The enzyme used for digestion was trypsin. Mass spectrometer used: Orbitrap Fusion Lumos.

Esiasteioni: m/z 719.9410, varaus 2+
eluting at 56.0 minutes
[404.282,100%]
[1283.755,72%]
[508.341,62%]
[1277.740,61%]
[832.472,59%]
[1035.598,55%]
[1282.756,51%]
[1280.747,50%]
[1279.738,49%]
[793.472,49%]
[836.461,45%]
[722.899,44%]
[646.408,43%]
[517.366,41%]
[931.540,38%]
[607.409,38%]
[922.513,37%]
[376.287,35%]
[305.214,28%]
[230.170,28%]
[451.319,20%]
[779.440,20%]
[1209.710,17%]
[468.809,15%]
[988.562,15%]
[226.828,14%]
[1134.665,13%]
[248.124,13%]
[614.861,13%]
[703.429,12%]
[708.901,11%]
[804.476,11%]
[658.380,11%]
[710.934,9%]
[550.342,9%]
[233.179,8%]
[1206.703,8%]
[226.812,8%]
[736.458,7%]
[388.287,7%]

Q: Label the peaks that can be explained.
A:
intact tag	305.214
a_1	376.287
b_1	404.282
y_1	451.319
y_2	508.341
b_2	517.366
y_3	607.409
b_3	646.408
b_4	703.429
prec-H2O 2+	710.934
y_4	736.458
y_5	793.472
a_5	804.476
b_5	832.472
y_6	922.513
b_6	931.540
b_7	988.562
y_7	1035.598

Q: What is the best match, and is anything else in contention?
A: (tmtpro)-VIEGEVGK(tmtpro)
ID confidence: confident

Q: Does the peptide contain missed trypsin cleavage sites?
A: No missed sites.

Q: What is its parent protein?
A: Putative cytochrome c biogenesis protein (Bd1604, Q6MMM2), residues 189 to 196.